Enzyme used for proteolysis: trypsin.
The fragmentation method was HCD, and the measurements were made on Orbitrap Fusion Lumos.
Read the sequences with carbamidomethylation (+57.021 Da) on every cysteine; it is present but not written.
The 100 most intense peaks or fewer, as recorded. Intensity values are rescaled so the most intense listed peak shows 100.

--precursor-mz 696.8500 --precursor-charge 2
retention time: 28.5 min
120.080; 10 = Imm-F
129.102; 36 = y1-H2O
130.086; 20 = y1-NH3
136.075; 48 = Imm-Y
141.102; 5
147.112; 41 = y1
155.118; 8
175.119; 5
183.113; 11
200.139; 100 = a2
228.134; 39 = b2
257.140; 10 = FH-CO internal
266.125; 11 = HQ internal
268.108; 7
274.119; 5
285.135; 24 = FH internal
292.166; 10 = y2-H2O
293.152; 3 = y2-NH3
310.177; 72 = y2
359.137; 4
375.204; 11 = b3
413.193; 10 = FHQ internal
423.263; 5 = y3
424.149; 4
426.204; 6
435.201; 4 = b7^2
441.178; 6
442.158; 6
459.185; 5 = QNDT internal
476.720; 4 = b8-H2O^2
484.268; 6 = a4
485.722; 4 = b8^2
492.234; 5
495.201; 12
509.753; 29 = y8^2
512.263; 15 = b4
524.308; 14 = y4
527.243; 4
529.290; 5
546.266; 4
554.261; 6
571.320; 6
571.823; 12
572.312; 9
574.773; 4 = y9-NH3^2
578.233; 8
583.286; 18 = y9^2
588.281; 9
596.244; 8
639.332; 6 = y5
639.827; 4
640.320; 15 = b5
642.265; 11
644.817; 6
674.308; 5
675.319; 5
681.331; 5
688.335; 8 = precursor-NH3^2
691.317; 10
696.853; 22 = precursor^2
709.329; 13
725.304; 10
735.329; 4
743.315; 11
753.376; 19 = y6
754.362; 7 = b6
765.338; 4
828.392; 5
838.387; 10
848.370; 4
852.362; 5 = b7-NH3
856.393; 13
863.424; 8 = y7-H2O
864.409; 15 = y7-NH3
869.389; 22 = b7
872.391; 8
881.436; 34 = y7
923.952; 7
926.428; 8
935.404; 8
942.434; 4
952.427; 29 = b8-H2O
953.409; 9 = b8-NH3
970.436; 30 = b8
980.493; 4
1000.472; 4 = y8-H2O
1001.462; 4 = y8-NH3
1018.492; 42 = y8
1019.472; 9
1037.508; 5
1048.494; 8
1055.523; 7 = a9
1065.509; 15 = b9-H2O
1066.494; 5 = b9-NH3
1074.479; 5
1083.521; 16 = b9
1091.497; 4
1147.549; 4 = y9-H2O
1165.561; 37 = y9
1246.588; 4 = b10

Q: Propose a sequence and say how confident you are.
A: NIFHQNDTIYK, confident

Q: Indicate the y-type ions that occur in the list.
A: y1, y2, y3, y4, y5, y6, y7, y8 and y9.

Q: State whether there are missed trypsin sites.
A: None were missed.

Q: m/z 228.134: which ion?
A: m/z 228.134 is b2: the first 2 residues (NI), charge 1+.

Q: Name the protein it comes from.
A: Cytochrome P450 4A10 (Cyp4a10, O88833), residues 233 to 243.